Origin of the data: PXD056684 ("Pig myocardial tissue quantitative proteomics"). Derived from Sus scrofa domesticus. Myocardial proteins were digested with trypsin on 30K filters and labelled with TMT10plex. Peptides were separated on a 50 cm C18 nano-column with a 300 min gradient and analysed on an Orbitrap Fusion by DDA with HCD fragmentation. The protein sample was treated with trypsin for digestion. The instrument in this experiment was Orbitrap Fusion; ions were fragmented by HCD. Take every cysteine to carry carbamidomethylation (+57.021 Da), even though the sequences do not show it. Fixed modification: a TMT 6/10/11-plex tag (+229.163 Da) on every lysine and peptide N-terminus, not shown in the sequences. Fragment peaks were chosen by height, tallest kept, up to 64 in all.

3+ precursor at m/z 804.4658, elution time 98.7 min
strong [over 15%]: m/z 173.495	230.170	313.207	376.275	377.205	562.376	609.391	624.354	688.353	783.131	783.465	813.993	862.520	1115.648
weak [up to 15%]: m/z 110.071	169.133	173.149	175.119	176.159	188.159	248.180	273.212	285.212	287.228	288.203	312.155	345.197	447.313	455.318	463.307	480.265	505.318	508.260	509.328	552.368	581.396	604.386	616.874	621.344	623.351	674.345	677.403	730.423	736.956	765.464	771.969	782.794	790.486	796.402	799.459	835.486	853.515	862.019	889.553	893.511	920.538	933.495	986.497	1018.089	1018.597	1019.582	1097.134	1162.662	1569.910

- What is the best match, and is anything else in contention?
  M[Oxidation]PVDPPGKPEVIDVSK [0.99]

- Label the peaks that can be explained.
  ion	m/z
y1	376.28
y2	463.31
y3	562.38
y4	677.40
y5	790.49
y6	889.55
y7	1018.60
y8	1115.65
y9^2	736.96
y10^2	765.46
y11^2	813.99
y12^2	862.52
y15^2	1018.09
b1	377.21
b4	688.35
y12-H2O^2	853.52
b3-CH4SO	509.33
b4-CH4SO	624.35
parent-CH4SO^3	783.13
internal PVD	312.16
internal PPGK	609.39
internal PPGKPE	835.49
intact tag	230.17
parent-CH4SO^3+i	783.47

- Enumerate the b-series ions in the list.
  b1 and b4.

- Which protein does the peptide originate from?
  Titin (A0A480SN35), residues 13963 to 13978 (not unique: other genes encoding it, 19).

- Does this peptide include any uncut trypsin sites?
  Zero.